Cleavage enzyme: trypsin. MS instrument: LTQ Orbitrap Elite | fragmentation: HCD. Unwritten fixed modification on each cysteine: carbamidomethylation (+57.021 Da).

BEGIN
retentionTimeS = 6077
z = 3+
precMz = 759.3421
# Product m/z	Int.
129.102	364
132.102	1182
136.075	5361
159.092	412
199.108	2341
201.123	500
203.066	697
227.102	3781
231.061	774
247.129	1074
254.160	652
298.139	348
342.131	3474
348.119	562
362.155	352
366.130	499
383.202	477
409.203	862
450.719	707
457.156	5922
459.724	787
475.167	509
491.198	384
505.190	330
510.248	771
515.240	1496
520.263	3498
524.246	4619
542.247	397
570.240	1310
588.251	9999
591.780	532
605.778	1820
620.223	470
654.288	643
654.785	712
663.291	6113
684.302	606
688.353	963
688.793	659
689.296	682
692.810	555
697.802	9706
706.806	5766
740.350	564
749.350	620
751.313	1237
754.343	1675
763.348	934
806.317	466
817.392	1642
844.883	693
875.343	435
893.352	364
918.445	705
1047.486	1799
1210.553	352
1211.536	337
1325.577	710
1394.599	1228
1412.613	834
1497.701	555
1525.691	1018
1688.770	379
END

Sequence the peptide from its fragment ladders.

The precursor sits at m/z 759.3421 with charge 3+, so the neutral mass is 2275.004 Da.

The y series is read from the C-terminus and starts from water plus a proton (19.018):
y1 132.102: +113.084 = L/I
y2 247.129: +115.027 = D
y3 362.155: +115.026 = D
y4 491.198: +129.043 = E
y5 588.251: +97.053 = P
y6 751.313: +163.062 = Y
Last y ion to MH+: 1524.70 = unidentified residues

The b series is read from the N-terminus and starts from a proton (1.007):
b2 254.160: +253.153 = a gap (could be P + R, in either order)
b3 383.202: +129.042 = E
b4 520.263: +137.061 = H
b6 688.353: +168.090 = a gap (could be A + P, in either order)
b7 817.392: +129.039 = E
b8 918.445: +101.053 = T
b9 1047.486: +129.041 = E
b10 1210.553: +163.067 = Y
b11 1325.577: +115.024 = D
b12 1412.613: +87.036 = S
b13 1525.691: +113.078 = L/I

Reading, N- to C-terminus: [253.153 Da]EH[168.090 Da]ETEYDSLYPEDDL (unresolved stretches are given as masses). Each L may be isoleucine.

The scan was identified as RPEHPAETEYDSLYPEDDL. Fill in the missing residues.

- RP: calculated 253.154, observed 253.153
- PA: calculated 168.090, observed 168.090
Whole peptide: calculated 2274.992 Da, measured 2275.004.

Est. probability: 99%
Fragment matches: [(132.102, "y1"), (136.075, "Y immonium"), (199.108, "int PE-CO"), (201.123, "int SL"), (203.066, "int DS"), (227.102, "int PE"), (231.061, "int DD"), (247.129, "y2"), (254.160, "b2"), (298.139, "int PAE"), (342.131, "int PED"), (348.119, "int YDS-H2O"), (362.155, "y3"), (366.130, "int YDS"), (383.202, "b3"), (409.203, "b7++"), (450.719, "b8-H2O++"), (457.156, "int PEDD"), (459.724, "b8++"), (491.198, "y4"), (505.190, "int YPED"), (515.240, "b9-H2O++"), (520.263, "b4"), (524.246, "b9++"), (570.240, "y5-H2O"), (588.251, "y5"), (605.778, "b10++"), (654.288, "b11-H2O++"), (654.785, "b11-H2O++ isotope"), (663.291, "b11++"), (688.353, "b6"), (697.802, "b12-H2O++"), (706.806, "b12++"), (751.313, "y6"), (754.343, "b13-H2O++"), (763.348, "b13++"), (817.392, "b7"), (844.883, "b14++"), (918.445, "b8"), (1047.486, "b9"), (1210.553, "b10"), (1325.577, "b11"), (1394.599, "b12-H2O"), (1412.613, "b12"), (1497.701, "a13"), (1525.691, "b13")]